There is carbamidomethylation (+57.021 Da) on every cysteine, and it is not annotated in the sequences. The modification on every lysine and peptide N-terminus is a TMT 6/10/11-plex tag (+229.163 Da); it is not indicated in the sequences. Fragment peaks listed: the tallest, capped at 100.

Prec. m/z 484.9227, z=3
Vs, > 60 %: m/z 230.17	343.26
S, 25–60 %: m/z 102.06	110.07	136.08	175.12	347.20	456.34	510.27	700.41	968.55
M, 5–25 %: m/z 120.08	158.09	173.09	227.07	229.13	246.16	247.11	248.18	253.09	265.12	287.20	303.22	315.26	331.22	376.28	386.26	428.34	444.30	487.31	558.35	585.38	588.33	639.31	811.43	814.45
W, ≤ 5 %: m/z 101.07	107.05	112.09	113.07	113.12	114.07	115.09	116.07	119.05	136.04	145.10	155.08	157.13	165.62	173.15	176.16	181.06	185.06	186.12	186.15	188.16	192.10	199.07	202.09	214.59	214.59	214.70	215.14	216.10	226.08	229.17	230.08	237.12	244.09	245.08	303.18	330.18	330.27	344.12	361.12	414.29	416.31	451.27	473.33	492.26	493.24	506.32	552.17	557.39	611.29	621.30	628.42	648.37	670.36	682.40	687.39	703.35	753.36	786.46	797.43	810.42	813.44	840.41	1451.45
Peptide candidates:
#1 LIEDNEYTAR (prob. 0.99)
Modified residues: only the fixed ones
Monoisotopic mass: 1451.7459 Da
Precursor mass error: +0.2 ppm
Bond coverage: 9 of 9
Observed mass: 1451.746 Da
Order taken from the database: none
Fragment ions:
mz,ion
102.06,E immonium
112.09,R-NH3 immonium
136.08,Y immonium
145.10,int(TA-CO)
155.08,int(TA-H2O)
158.09,y1-NH3
173.09,int(TA)
175.12,y1
216.10,int(NE-CO)
226.08,int(NE-H2O)
227.07,int(ED-H2O)
229.13,y2-NH3
230.08,int(DN)
230.17,tag ion
237.12,int(YT-CO)
244.09,int(NE)
245.08,int(ED)
246.16,y2
247.11,int(YT-H2O)
265.12,int(YT)
315.26,a1
330.18,y3-NH3
343.26,b1
347.20,y3
428.34,a2
456.34,b2
492.26,y4-H2O
493.24,y4-NH3
510.27,y4
557.39,a3
585.38,b3
621.30,y5-H2O
639.31,y5
682.40,b4-H2O
700.41,b4
753.36,y6
786.46,a5
797.43,b5-NH3
814.45,b5

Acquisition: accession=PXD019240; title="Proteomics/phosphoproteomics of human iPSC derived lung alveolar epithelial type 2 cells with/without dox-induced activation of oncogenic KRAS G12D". The biological material was derived from Homo sapiens. Experimental condition: strain: iPSC line with NKX2-1 GFP and SFTPC tdTomato reporters; material: iPSC-derived alveolar epithelial type 2 cells; genotype: doxycycline-inducible KRAS G12D in AAVS1; extract: whole proteome; tmt mix: doxycycline vs vehicle. Enzymatic digestion was performed using trypsin. The instrument was Q Exactive HF-X. These are deconvoluted peaks, so an ion of higher charge, the precursor included, can appear at its 1+ m/z.